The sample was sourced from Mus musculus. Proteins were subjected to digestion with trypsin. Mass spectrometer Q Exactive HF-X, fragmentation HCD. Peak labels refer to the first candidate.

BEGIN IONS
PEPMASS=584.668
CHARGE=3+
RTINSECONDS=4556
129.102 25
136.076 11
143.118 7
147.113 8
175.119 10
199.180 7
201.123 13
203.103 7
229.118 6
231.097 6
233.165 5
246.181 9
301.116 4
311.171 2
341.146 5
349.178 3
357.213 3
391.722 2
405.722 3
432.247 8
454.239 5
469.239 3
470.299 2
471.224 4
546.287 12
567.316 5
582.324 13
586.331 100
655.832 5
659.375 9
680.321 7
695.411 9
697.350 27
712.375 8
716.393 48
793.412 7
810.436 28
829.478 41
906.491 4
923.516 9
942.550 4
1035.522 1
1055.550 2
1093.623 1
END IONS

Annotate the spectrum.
{"147.113": "y1 +K", "246.181": "y2 +V", "432.247": "y4 +GE", "546.287": "y5 +N", "659.375": "y6 +L", "716.393": "y7 +G", "829.478": "y8 +L", "229.118": "b2 +DI", "357.213": "b3 +K", "697.350": "b6 +PEN", "349.178": "b6++", "810.436": "b7 +L", "405.722": "b7++", "923.516": "b8 +L", "1093.623": "b10 +LG", "129.102": "y1-H2O", "680.321": "b6-NH3", "793.412": "b7-NH3", "906.491": "b8-NH3", "201.123": "a2", "301.116": "NGE internal", "341.146": "PEN internal", "469.239": "KPEN internal", "567.316": "PENLL internal"}

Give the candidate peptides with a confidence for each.
DIKPENLLLGLNGEVK - 99%

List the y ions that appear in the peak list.
y1, y2, y4, y5, y6, y7 and y8.

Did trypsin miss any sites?
The peptide contains none.